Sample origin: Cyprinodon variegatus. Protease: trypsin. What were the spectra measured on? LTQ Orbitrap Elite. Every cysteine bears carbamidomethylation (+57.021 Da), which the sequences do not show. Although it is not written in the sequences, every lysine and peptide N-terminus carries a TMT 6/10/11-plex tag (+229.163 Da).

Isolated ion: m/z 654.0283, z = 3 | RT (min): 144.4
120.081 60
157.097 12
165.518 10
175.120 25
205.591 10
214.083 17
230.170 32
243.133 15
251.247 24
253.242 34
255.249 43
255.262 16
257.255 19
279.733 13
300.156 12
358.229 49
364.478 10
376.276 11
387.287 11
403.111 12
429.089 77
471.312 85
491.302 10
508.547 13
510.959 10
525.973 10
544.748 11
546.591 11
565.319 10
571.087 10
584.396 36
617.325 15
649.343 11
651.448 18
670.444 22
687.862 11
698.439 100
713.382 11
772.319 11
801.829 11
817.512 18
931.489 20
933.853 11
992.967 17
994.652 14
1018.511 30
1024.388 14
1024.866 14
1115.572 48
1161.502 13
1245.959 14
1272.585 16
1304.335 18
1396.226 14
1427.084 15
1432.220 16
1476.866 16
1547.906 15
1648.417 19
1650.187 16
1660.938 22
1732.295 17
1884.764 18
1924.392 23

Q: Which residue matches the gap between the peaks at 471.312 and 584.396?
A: gap=113.084; residue=leucine or isoleucine (L/I); residue mass=113.084

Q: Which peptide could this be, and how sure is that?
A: QILNFPSGSAVAELER
P(correct): 0.99
Other candidates: none

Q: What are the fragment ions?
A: 120.081 immonium F, 175.120 y1, 230.170 whole tag, 300.156 int. VAE, 358.229 b1, 471.312 b2, 584.396 b3, 617.325 y5, 670.444 a4, 698.439 b4, 931.489 y9, 1018.511 y10, 1115.572 y11

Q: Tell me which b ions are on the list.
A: b1, b2, b3 and b4.

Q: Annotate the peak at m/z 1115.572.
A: The signal at m/z 1115.572 is annotated y11: the last 11 residues (PSGSAVAELER), charge 1+.

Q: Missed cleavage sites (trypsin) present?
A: None were missed.